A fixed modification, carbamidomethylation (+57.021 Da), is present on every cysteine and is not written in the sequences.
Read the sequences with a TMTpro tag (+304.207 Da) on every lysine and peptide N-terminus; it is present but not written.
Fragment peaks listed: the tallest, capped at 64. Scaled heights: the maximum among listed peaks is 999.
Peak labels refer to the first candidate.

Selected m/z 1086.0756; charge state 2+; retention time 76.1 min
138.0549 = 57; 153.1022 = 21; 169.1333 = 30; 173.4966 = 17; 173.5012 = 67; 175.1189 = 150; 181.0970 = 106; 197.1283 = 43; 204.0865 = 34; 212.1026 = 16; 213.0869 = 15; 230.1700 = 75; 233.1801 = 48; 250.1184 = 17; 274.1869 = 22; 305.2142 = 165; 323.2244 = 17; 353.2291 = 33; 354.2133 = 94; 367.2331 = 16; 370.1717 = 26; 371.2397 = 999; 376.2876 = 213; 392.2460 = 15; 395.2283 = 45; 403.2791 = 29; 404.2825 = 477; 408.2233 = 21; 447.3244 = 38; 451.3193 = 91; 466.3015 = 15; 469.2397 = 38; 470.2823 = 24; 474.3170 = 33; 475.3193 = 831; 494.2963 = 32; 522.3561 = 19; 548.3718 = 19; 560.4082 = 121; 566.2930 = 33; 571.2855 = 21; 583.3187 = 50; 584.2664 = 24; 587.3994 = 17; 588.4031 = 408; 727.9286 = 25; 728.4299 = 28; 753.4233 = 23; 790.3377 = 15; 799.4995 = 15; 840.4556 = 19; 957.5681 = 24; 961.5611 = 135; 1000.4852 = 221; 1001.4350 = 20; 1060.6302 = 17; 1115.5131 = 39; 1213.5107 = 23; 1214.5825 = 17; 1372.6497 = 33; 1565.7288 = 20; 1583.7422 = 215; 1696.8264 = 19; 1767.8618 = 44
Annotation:
y1 +R	175.1189
y2 +V	274.1869
y3 +P	371.2397
y5 +PD	583.3187
y7 +GL	753.4233
y8 +S	840.4556
y9 +C	1000.4852
y10 +D	1115.5131
y11 +V	1214.5825
y13 +SA	1372.6497
y15 +PN	1583.7422
y16 +I	1696.8264
y17 +A	1767.8618
b1 +V	404.2825
b2 +A	475.3193
b3 +I	588.4031
b5 +PN	799.4995
b7 +SA	957.5681
y3-18	353.2291
y3-17	354.2133
y4-17	469.2397
y5-17	566.2930
y15-18	1565.7288
a1	376.2876
a2	447.3244
a3	560.4082
internal PV-28	169.1333
internal PV	197.1283
internal PN	212.1026
internal PD	213.0869
internal PNSA	370.1717
internal PNSAVD	584.2664
whole tag	305.2142
Putative peptide: VAIPNSAVDCSGLPDPVR (prob. 0.99)
PTMs: only the fixed ones | Elemental formula: C87[13C]7H156N24[15N]2O30S | Matched intensity: 80% | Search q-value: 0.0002 | Taxon: Rattus norvegicus | Observed mass: 2170.137 Da | Order not shown by the fragments: P4-N5, S6-A7, G12-L13, P14-D15

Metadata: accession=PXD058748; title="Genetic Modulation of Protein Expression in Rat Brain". The sample originates from Rattus norvegicus. The sample: material: whole brain. The digest was prepared with trypsin. Precursors were fragmented using HCD; instrument: Orbitrap Fusion.